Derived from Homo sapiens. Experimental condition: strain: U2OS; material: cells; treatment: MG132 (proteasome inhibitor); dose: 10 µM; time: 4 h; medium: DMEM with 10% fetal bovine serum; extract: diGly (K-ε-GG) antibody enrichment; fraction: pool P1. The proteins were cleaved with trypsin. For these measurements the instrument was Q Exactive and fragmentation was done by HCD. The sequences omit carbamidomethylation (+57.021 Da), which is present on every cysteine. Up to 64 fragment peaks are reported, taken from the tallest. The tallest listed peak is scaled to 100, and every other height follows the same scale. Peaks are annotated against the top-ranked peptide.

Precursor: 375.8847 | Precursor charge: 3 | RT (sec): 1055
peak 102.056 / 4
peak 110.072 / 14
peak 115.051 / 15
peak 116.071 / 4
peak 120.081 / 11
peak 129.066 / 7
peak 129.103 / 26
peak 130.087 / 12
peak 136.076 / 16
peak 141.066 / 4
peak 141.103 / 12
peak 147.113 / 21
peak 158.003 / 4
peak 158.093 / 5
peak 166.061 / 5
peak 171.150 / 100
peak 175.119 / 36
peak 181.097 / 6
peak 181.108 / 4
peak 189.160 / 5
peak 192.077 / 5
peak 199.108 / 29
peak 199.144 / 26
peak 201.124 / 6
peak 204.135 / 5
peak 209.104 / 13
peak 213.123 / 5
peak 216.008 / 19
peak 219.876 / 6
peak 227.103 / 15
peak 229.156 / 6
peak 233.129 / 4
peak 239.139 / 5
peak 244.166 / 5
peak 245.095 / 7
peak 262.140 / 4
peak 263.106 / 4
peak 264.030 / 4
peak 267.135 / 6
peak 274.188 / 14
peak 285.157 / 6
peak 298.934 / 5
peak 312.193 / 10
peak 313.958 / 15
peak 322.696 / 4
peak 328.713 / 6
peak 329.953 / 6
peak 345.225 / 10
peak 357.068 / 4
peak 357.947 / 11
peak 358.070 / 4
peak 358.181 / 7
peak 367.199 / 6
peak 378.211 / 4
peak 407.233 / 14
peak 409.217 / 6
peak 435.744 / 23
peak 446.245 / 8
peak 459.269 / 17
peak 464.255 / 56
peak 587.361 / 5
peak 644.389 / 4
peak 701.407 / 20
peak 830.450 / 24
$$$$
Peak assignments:
mz,ion
171.15,a2
464.26,y7(2+)
175.12,y1
199.11,internal PE-CO
199.14,b2
830.45,y6
701.41,y5
459.27,y4
227.10,internal PE
407.23,b4-H2O
274.19,y2
345.23,y3
285.16,internal NAV
158.09,y1-NH3
102.06,immonium E
Proposed peptide: VVPEK[GG]NAVR
Certainty: very high
Modifications: a diglycine remnant of ubiquitin on K5; Chemical formula: C48H84N16O15; Error: +1.8 ppm; Intensity explained: 48%; Bonds covered: 7 of 8; Source protein: Activating molecule in BECN1-regulated autophagy protein 1 (AMBRA1, Q9C0C7); Protein positions: 3-11; Protein's organism: Homo sapiens